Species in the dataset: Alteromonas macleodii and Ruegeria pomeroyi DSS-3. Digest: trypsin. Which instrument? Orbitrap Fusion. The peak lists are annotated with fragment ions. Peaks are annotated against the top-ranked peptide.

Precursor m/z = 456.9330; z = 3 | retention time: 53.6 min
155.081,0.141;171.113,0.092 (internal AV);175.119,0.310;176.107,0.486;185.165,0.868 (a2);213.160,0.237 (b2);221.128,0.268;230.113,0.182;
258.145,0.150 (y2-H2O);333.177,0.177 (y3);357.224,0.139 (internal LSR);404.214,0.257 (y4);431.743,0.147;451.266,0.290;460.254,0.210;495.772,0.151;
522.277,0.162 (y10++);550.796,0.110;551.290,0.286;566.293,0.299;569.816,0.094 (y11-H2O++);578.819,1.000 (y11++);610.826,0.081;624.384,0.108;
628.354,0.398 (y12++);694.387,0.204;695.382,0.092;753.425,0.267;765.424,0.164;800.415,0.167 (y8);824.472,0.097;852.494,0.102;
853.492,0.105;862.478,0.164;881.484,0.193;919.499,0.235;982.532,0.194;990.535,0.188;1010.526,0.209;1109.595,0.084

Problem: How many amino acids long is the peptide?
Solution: 13 residues in total.

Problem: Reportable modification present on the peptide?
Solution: No, there is none to report.

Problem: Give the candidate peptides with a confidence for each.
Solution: IVLSRPAVEAGEK, firm
Looks chimeric with: FTQAGPAKDYIR, charge 3, m/z 456.24; its peaks: y1 175.119, y3 451.266, y4 566.293, y5 694.387, y6 765.424, y7 862.478, y8 919.499, y9 990.535